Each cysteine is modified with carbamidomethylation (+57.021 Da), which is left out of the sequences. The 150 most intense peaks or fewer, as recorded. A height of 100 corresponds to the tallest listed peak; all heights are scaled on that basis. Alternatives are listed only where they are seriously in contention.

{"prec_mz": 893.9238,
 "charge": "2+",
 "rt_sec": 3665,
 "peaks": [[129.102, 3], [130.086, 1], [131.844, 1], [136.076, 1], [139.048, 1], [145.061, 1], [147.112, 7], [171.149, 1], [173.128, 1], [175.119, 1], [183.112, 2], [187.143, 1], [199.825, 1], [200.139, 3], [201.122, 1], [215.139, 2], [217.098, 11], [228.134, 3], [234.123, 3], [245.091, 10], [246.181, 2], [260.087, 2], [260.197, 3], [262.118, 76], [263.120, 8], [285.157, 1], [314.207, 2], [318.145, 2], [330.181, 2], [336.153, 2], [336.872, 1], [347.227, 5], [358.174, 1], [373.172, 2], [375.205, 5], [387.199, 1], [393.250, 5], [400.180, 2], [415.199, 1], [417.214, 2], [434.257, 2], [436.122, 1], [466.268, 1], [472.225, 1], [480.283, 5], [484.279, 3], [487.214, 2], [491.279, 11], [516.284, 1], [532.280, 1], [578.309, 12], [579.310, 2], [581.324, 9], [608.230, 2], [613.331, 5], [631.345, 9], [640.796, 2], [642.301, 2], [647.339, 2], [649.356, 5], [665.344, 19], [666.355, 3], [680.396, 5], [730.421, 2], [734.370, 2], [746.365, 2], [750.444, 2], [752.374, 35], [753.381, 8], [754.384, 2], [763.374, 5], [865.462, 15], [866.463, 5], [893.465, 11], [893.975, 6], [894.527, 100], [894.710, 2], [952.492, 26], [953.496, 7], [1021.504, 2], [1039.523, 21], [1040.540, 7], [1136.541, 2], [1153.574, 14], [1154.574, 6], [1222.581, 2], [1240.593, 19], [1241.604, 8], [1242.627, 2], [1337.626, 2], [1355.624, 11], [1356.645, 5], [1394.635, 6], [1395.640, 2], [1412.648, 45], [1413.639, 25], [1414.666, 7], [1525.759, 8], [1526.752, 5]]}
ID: FNIGDSNSSLSSSGSSLK (secure, 99%)
PTMs: none
Precursor mass error: -2.8 ppm
Bond coverage: 16 of 17
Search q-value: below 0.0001
Protein match: Putative oxidoreductase TDA3 (TDA3, P38758)
Taxon: Saccharomyces cerevisiae
Peak annotations:
129.102  y1-H2O+
130.086  y1-NH3+
145.061  int(SG)
147.112  y1+
173.128  int(SL-CO)
183.112  int(SL-H2O)
200.139  int(NI-CO)
201.122  int(SL)
228.134  int(NI)
234.123  a2+
245.091  b2-NH3+
260.087  int(GDS)
260.197  y2+
262.118  b2+
263.120  b2+ 13C
285.157  int(NIG)
347.227  y3+
358.174  b3-NH3+
373.172  int(IGDS)
375.205  b3+
400.180  int(NIGD)
415.199  b4-NH3+
434.257  y4+
491.279  y5+
578.309  y6+
579.310  y6+ 13C
647.339  y7-H2O+
665.344  y7+
734.370  y8-H2O+
752.374  y8+
753.381  y8+ 13C
754.384  y8+ 13C2
763.374  y16++
865.462  y9+
866.463  y9+ 13C
952.492  y10+
953.496  y10+ 13C
1021.504  y11-H2O+
1039.523  y11+
1136.541  y12-NH3+
1153.574  y12+
1154.574  y12+ 13C
1222.581  y13-H2O+
1240.593  y13+
1241.604  y13+ 13C
1337.626  y14-H2O+
1355.624  y14+
1394.635  y15-H2O+
1395.640  y15-H2O+ 13C
1412.648  y15+
1413.639  y15+ 13C

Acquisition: The origin of the sample is Saccharomyces cerevisiae. Experimental condition: strain: S288c (ATCC 204508); material: tryptic digest of whole cells with spiked-in protein digests; spike-in mixture: sample 1. Protease for the digest: trypsin. Tandem mass spectra were obtained on Q Exactive by means of HCD fragmentation.